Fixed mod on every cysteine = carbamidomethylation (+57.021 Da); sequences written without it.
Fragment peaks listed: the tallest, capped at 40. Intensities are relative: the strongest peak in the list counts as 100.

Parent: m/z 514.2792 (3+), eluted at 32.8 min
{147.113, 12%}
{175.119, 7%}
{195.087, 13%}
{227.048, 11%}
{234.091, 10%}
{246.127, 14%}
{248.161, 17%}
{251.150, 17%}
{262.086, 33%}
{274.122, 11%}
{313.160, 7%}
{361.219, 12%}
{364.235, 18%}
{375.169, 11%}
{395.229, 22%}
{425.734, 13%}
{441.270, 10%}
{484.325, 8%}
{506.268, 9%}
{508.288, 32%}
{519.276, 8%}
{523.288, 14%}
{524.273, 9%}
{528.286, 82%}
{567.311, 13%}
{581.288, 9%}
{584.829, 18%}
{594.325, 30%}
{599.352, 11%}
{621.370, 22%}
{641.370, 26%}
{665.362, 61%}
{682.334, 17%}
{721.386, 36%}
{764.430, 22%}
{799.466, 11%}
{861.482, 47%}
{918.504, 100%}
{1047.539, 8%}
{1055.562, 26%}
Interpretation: QHLIENGQLFVSR
Confidence: 90%
Other candidates: none
Mods: none; Formula: C68H109N21O20; Calculated monoisotopic mass: 1539.8158 Da; Precursor mass error: -0.0 ppm; Intensity explained: 8%; Bonds covered: 4 of 12; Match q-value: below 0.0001; Protein: Translation initiation factor eIF2B subunit alpha (GCN3, P14741); Precursor neutral mass: 1539.816 Da; Residues the ladder does not order: Q1-Q8, V11-S12
Peak identities:
508.29: y4
621.37: y5
361.22: y3
175.12: y1

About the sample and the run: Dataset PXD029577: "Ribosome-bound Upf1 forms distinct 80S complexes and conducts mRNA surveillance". The sample was sourced from Saccharomyces cerevisiae. The study asks when and how the nonsense-mediated mRNA decay factors Upf1, Upf2 and Upf3 associate with ribosomes in yeast. FLAG-tagged wild-type and mutant Upf proteins were immunopurified with their bound ribosomes, and the input and immunopurified ribosome fractions were analysed by mass spectrometry. Biological triplicates of each strain were measured in technical triplicate. Recorded for this sample: method: Orbitrap Fusion Lumos, C-terminal FLAG tag dataset. The protease used was trypsin.